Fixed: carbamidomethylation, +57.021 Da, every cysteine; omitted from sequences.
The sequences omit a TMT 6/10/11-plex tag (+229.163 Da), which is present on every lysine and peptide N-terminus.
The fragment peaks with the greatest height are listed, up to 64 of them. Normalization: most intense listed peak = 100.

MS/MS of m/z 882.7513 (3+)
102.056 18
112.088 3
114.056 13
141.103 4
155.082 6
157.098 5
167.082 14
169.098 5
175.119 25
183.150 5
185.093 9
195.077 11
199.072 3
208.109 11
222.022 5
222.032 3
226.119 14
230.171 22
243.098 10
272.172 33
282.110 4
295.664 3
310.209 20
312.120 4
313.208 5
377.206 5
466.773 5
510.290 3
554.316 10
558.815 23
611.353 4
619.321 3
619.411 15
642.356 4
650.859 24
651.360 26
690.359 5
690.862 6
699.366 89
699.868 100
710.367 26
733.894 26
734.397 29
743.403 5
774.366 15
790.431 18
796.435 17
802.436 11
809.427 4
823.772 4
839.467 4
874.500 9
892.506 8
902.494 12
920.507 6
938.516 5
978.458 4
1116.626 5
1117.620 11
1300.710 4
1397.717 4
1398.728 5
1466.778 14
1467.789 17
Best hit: M(+15.99)GPSSS(+79.97)PIPS(+79.97)PSPSPTDSKR
Match confidence: 0.60
Close rivals: M(+15.99)GPSS(+79.97)SPIPS(+79.97)PSPSPTDSKR [0.20]; M(+15.99)GPS(+79.97)SSPIPS(+79.97)PSPSPTDSKR [0.15]
From protein: Protein kinase C gamma type (Prkcg, P63318)
Position in protein: 317-336
Organism: Mus musculus
Neutral mass: 2645.232 Da
Explained peaks under the best match: y12-H3PO4++ 13C at 734.397; y12-H3PO4++ at 733.894; y10++ 13C at 651.360; y1+ at 175.119; y10++ at 650.859; y8++ at 558.815; tag ion at 230.171; y3++ at 310.209; y13-H3PO4++ at 790.431; y12-H3PO4+ 13C at 1467.789; y3+ at 619.411; b6-H3PO4+ at 774.366; y12-H3PO4+ at 1466.778; b4-CH4SO+ at 554.316; y6++ at 466.773; y8+ at 1116.626; b1+ at 377.206; y10+ at 1300.710; imm. R-NH3 at 112.088; y7++ at 510.290

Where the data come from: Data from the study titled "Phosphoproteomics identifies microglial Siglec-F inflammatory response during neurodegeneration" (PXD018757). Species: Mus musculus. Experimental condition: method: TMT labelled, phosphopeptide enrichment, LC-MS/MS. enzyme=trypsin. Fragmentation type: HCD.